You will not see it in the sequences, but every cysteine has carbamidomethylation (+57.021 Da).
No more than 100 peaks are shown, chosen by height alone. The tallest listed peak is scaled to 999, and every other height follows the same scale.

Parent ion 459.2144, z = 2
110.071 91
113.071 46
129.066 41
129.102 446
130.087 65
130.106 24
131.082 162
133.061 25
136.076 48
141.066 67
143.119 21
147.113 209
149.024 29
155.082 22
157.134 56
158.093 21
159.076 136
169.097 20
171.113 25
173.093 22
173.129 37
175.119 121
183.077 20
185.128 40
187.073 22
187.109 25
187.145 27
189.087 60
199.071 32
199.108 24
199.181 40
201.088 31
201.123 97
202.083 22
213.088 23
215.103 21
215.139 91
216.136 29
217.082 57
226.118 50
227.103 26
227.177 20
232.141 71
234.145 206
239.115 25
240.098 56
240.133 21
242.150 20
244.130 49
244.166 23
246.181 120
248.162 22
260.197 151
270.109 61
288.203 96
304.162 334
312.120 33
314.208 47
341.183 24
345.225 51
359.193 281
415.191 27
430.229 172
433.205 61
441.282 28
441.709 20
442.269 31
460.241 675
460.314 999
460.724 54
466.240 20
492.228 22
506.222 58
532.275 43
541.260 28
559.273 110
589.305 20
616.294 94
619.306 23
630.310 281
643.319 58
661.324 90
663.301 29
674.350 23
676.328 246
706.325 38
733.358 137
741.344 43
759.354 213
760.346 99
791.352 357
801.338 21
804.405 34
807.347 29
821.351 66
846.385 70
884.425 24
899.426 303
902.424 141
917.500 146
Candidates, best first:
1) ASEAEAPDK, probability 99%
Modifications: none
Backbone bonds with an ion: 7 of 8
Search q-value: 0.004
Protein match: CDKN2A-interacting protein (CDKN2AIP, Q9NXV6)
Protein's organism: Homo sapiens
Identified fragments:
147.113 y1
359.193 y3
430.229 y4
559.273 y5
630.310 y6
759.354 y7
846.385 y8
159.076 b2
129.102 y1-H2O
130.087 y1-NH3
244.130 y2-H2O
341.183 y3-H2O
541.260 y5-H2O
741.344 y7-H2O
141.066 b2-H2O
270.109 b3-H2O
131.082 a2
130.106 y1-H2O M+1

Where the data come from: Organism of origin: Homo sapiens. Sample details: strain: HEK293T; material: cell lysate immunoprecipitate; genotype: overexpression of tagged ZMYND8, ubiquitin and SPOP. The proteins had been digested by trypsin. The mass spectrometer was LTQ Orbitrap Elite. Fragment peaks have been charge-reduced to 1+ wherever their charge could be determined.